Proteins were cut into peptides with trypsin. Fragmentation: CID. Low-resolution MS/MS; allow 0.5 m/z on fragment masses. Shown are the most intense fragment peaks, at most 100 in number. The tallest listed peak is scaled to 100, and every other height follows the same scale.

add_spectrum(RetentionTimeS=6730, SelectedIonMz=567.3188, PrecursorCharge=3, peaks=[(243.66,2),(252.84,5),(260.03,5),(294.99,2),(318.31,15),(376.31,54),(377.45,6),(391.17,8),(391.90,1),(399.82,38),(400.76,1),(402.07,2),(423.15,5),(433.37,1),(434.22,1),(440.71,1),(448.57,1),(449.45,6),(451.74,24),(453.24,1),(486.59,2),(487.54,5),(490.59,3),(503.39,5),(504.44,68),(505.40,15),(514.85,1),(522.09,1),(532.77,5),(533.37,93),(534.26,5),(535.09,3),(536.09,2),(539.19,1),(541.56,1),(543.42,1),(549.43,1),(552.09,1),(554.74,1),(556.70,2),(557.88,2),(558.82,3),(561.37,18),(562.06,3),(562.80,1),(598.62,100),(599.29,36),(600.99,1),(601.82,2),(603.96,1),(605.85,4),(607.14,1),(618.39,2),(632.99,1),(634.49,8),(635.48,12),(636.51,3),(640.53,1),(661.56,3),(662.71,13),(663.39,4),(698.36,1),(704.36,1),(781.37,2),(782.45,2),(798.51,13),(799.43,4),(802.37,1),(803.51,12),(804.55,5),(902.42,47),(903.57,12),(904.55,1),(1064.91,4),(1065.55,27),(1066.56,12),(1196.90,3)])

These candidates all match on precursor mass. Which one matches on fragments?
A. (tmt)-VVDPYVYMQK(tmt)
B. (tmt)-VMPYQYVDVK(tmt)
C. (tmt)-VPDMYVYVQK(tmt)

(A)
Looking at matched b and y ions, we get 14 for A, 2 for B and 7 for C.

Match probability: 99%
Fragment ions:
252.84  y2(2+)
318.31  y3(2+)
376.31  y1
377.45  y1 13C
399.82  y4(2+)
449.45  y5(2+)
451.74  b6(2+)
504.44  y2
505.40  y2 13C
533.37  b7(2+)
561.37  prec-H2O(3+)
598.62  b8(2+)
635.48  y3
636.51  y3 13C
662.71  b9(2+)
781.37  y4-NH3
782.45  y4-NH3 13C
798.51  y4
799.43  y4 13C
803.51  b5
804.55  b5 13C
902.42  b6
903.57  b6 13C
1065.55  b7
1066.56  b7 13C